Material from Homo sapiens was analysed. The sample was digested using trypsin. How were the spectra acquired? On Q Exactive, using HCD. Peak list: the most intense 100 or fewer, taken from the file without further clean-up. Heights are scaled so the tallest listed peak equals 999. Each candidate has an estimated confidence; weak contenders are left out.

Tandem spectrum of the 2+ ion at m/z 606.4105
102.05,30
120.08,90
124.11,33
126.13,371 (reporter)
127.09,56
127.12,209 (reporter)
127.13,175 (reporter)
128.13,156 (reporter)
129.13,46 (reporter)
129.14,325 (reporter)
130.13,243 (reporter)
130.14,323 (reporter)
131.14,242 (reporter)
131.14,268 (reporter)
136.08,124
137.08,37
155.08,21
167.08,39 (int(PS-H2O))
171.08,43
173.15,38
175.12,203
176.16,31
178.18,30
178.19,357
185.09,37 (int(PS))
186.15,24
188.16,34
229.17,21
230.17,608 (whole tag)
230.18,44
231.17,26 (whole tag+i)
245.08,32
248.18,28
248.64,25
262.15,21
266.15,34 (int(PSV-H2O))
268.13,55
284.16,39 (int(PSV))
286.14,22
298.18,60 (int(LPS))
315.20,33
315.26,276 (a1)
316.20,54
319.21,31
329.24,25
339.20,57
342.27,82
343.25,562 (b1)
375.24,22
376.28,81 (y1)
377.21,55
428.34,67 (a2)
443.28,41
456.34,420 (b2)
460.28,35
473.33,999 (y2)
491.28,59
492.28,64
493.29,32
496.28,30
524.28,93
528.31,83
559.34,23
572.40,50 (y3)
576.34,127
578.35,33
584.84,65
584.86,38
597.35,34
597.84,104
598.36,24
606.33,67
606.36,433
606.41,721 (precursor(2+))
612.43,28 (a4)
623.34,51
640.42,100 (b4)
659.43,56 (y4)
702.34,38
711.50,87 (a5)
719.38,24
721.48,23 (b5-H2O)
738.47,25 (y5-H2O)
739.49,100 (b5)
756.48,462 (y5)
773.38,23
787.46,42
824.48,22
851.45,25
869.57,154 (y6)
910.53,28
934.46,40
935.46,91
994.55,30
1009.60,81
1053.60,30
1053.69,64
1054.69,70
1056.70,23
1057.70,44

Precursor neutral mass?
The value is 1210.806 Da, the product of (m/z − 1.00728) and 2.

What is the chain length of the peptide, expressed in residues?
Residues: 7.

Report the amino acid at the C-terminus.
The residue is lysine (K).

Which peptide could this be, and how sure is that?
[TMT6plex]-ILPSVPK[TMT6plex]
Conf.: high
Other candidates: none close

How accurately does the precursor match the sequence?
Computed m/z 606.4100, giving +0.8 ppm error.

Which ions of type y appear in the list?
y1, y2, y3, y4, y5 and y6.